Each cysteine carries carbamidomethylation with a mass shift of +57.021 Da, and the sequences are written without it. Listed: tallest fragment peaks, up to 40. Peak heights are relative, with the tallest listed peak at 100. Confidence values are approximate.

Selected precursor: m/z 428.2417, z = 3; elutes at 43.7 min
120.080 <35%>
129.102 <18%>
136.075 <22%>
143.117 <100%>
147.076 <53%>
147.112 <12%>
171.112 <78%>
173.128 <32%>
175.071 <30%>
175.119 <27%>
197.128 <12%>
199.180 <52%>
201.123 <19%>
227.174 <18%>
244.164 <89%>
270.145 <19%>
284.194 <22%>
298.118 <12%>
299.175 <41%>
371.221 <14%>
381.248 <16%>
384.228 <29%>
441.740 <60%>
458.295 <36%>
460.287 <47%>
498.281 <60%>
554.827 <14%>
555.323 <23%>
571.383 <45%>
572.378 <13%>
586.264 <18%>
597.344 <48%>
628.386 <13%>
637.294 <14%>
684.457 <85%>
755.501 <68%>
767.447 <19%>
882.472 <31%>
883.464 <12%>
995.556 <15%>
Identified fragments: 175.119 is y1 | 460.287 is y4 | 597.344 is y5 | 299.175 is y5^2 | 767.447 is y7 | 384.228 is y7^2 | 882.472 is y8 | 441.740 is y8^2 | 995.556 is y9 | 498.281 is y9^2 | 554.827 is y10^2 | 175.071 is b2 | 270.145 is b3-H2O | 147.076 is a2
Interpretation: SSLLDGLHATLR
Probability: 0.99
Modified residues: none
Explained intensity: 36%
Precursor neutral mass: 1281.703 Da
Residues the ladder does not order: G6-L7, A9-L11

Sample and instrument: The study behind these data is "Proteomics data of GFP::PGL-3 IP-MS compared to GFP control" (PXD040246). The sample is from Caenorhabditis elegans. Experimental condition: material: embryos; treatment: heat stress (26 °C); extract: GFP-Trap immunoprecipitation. Digested with trypsin. The instrument in this experiment was Orbitrap Exploris 480; ions were fragmented by HCD.